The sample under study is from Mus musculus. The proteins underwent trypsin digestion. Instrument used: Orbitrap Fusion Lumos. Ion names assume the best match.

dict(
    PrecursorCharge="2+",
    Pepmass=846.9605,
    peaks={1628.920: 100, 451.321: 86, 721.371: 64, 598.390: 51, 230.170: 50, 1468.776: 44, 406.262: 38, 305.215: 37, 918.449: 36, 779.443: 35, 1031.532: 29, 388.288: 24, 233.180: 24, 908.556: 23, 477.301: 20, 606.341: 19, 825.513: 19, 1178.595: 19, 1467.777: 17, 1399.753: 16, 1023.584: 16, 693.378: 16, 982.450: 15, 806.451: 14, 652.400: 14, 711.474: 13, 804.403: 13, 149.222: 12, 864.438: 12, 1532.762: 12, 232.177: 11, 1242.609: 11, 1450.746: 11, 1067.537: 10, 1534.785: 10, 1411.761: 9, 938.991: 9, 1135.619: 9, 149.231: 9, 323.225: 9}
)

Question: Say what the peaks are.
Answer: 451.321: y1 +K(+304.21) | 598.390: y2 +F | 711.474: y3 +L | 825.513: y4 +N | 406.262: b1 +(+304.21)-T | 477.301: b2 +A | 606.341: b3 +E | 721.371: b4 +D | 982.450: b6 +M(+15.99)N | 1242.609: b8 +LF | 908.556: y5-64 | 1023.584: y6-64 | 804.403: b5-64 | 918.449: b6-64 | 1031.532: b7-64 | 693.378: a4 | 305.215: whole tag

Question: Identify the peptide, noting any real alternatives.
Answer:
1) (+304.21)-TAEDM(+15.99)NLFK(+304.21) (almost certain, 99%)

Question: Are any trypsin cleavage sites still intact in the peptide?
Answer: None present.

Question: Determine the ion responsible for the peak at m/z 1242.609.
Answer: Ion: b8. m/z: 1242.609. Corresponds to the first 8 residues (TAEDMNLF), charge 1+.